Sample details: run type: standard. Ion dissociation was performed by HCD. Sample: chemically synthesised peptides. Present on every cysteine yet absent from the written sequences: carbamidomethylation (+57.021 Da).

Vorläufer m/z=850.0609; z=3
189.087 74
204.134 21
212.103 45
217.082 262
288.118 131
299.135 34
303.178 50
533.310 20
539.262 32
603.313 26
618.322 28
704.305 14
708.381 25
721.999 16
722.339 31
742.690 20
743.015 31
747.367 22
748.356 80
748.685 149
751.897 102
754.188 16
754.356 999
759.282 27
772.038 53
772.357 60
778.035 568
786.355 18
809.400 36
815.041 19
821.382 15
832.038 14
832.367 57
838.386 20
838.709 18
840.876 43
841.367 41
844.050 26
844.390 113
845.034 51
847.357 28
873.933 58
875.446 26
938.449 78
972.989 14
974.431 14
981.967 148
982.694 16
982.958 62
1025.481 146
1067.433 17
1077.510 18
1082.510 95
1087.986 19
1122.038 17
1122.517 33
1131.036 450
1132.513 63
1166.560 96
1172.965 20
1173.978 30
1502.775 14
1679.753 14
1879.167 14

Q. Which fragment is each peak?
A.
754.356 → y20³⁺
778.035 → y21³⁺
1131.036 → y20²⁺
217.082 → b2
981.967 → y17²⁺
1025.481 → y18²⁺
288.118 → b3
844.390 → parent-NH3³⁺
751.897 → y13²⁺
1166.560 → y21²⁺
1082.510 → y19²⁺
938.449 → y16²⁺
189.087 → a2
873.933 → y15²⁺
303.178 → y2
212.103 → int PN
809.400 → y14²⁺
299.135 → int PNS
1122.517 → y20-NH3²⁺
539.262 → y9²⁺
618.322 → y5
844.050 → parent-H2O³⁺
875.446 → y7
603.313 → y10²⁺
708.381 → y12²⁺
747.367 → y6
1077.510 → y9
1122.038 → y20-H2O²⁺
1502.775 → y13

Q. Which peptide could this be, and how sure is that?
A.
  SEAPNSSEEDSPIKSDKESVEQR 99%